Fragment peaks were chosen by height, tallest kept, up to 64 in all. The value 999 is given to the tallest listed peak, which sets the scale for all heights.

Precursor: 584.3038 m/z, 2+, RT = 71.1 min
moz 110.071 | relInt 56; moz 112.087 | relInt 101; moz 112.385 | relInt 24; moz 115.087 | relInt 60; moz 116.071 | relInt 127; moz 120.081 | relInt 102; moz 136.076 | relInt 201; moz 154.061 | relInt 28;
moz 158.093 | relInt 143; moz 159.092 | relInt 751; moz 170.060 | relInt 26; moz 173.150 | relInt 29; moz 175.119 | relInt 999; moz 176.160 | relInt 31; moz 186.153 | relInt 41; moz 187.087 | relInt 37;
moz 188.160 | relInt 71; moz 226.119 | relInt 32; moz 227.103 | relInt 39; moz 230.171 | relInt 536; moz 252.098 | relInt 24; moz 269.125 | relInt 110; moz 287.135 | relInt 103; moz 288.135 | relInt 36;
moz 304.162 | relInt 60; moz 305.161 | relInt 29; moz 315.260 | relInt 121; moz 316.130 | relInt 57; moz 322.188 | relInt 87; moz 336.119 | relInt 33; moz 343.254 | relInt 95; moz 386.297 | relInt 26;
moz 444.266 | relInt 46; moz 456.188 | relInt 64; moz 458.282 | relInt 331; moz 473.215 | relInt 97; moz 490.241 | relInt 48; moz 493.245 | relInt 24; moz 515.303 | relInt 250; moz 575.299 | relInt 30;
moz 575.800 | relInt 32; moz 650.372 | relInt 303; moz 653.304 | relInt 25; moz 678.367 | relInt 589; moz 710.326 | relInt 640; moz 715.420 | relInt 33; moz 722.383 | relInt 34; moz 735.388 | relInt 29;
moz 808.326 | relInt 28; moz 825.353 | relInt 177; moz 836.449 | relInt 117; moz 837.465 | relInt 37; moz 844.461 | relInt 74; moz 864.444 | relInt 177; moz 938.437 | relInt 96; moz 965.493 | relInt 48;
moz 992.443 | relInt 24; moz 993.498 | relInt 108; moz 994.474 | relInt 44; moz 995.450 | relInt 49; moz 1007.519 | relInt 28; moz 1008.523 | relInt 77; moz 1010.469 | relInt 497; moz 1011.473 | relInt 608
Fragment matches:
mz,ion
175.119,y1
304.162,y2
490.241,y3
653.304,y4
710.326,y5
825.353,y6
343.254,b1
458.282,b2
515.303,b3
678.367,b4
864.444,b5
993.498,b6
158.093,y1-NH3
287.135,y2-NH3
473.215,y3-NH3
808.326,y6-NH3
315.260,a1
650.372,a4
836.449,a5
965.493,a6
575.299,p-H2O++
288.135,int(WE-CO)
316.130,int(WE)
336.119,int(DGY)
112.087,Imm-R-NH3
136.076,Imm-Y
159.092,Imm-W
230.171,intact tag
305.161,y2 13C
575.800,p-H2O++ 13C
837.465,a5 13C
Peptide call: [TMT6plex]-LDGYWER
Confidence in the match: very strong
Modified residues: a TMT 6/10/11-plex tag on the N-terminus; Chemical formula: C51[13C]4H79N12[15N]O15; Cleavages seen: 6 of 6; Organism: Synechococcus elongatus; Precursor neutral mass: 1166.593 Da

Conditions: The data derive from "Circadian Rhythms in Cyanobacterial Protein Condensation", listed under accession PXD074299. The biological source of the sample is Synechococcus elongatus PCC 7942 = FACHB-805. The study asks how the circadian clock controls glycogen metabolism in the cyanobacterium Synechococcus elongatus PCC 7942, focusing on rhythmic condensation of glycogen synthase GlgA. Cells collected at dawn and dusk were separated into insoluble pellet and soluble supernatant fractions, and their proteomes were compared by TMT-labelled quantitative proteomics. Conditions of this sample: strain: PCC 7942; time: dawn; extract: insoluble pellet fraction. For digestion, trypsin was used. Fragmentation by HCD; spectra measured on Orbitrap Fusion Lumos.